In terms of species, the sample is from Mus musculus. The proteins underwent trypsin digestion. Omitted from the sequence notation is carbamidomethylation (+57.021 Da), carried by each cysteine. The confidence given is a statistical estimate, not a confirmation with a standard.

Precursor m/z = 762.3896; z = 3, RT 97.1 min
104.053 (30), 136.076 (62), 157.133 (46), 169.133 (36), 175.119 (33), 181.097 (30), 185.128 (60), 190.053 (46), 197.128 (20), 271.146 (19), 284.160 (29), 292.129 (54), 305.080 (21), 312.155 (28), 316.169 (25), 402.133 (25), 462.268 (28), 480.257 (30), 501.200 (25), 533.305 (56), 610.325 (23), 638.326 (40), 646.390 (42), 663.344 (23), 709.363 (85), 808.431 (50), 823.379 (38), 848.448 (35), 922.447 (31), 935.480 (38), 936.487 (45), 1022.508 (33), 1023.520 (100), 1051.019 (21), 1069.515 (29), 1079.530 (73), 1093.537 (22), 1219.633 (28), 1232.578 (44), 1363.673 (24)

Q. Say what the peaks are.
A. 175.119 = y1; 462.268 = y4; 533.305 = y5; 646.390 = y6; 848.448 = y8; 935.480 = y9; 1022.508 = y10; 1079.530 = y11; 1363.673 = y14; 1051.019 = y20++; 185.128 = b2; 316.169 = b3; 1093.537 = b10; 157.133 = a2; 104.053 = immonium M; 936.487 = y9 13C

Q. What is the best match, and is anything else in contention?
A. LAMLQEHVGNLGSSSDLASTVR - secure, 99%

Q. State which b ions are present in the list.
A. b2, b3 and b10.

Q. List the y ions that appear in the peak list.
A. y1, y4, y5, y6, y8, y9, y10, y11, y14 and y20.

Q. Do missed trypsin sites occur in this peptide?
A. No missed sites.

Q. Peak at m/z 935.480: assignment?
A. At m/z 935.480 the ion is y9, which denotes the last 9 residues (SSDLASTVR), charge 1+.